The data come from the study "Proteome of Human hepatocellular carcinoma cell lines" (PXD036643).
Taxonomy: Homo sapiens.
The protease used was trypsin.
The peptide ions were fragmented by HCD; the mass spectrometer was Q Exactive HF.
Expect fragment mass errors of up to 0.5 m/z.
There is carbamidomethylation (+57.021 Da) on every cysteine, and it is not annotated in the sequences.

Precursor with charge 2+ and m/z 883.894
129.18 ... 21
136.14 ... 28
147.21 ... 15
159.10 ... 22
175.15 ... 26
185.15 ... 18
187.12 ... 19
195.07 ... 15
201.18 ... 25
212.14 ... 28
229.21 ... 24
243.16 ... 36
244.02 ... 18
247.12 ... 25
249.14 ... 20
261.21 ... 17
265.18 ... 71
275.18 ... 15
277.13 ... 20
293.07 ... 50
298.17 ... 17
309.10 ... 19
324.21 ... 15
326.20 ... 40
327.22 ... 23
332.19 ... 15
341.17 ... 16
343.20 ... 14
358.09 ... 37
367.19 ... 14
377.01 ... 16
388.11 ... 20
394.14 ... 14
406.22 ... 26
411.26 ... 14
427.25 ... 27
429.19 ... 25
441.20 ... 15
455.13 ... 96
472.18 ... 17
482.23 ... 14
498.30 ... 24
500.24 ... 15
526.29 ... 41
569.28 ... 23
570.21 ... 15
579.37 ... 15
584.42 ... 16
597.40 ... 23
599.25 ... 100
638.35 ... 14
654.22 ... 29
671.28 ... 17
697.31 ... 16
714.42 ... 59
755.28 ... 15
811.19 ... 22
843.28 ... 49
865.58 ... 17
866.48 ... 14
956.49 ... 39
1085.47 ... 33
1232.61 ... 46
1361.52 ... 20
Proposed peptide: EYLEFEIEN(deam)GTHER
Estimated confidence: confident, 99%
Cleavages seen: 10 of 13
Organism: Homo sapiens
Fragment ions: y5 (599.25), a2 (265.18), y6 (714.42), b2 (293.07), y7 (843.28), y10 (1232.61), y8 (956.49), y9 (1085.47), immonium Y (136.14), y1 (175.15), b3 (406.22), y11 (1361.52), y6-NH3 (697.31), y3 (441.20), b2-H2O (275.18)